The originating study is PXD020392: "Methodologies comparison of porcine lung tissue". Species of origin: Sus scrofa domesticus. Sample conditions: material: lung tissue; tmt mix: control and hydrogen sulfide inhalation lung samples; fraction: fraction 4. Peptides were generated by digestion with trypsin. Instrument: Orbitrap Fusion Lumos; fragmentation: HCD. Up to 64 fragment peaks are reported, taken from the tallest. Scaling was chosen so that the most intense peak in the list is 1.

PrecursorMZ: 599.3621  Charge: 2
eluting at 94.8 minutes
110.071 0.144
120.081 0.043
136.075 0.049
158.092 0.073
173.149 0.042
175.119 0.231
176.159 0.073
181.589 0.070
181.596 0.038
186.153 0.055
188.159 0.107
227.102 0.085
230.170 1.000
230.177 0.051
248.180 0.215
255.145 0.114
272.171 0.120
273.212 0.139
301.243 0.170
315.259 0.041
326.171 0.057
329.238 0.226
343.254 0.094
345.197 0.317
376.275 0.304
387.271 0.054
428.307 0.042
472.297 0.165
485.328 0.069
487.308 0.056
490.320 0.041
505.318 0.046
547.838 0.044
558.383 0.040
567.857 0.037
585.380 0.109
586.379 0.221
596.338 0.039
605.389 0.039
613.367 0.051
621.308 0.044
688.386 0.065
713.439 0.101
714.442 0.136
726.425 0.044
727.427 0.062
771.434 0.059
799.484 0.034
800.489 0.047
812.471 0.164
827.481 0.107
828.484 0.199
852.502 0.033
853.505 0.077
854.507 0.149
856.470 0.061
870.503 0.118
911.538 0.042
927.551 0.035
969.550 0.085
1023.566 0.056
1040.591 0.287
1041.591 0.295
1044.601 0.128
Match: [TMT6plex]-LELQNVPR
Estimated confidence: secure
Mods: a TMT 6/10/11-plex tag on the N-terminus
Calculated mass: 1196.7080 Da
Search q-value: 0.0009
Protein match: tRNA (uracil-5-)-methyltransferase homolog A (TRMT2A, A0A8D0XPJ9)
Residues: 68-75
Organism: Sus scrofa
Residues whose order the peaks leave open: none
Assigned peaks: 158.092 [y(1)-NH3], 175.119 [y(1)], 230.170 [intact tag], 255.145 [y(2)-NH3], 272.171 [y(2)], 315.259 [a(1)], 343.254 [b(1)], 472.297 [b(2)], 585.380 [b(3)], 713.439 [b(4)], 726.425 [y(6)], 799.484 [a(5)], 827.481 [b(5)]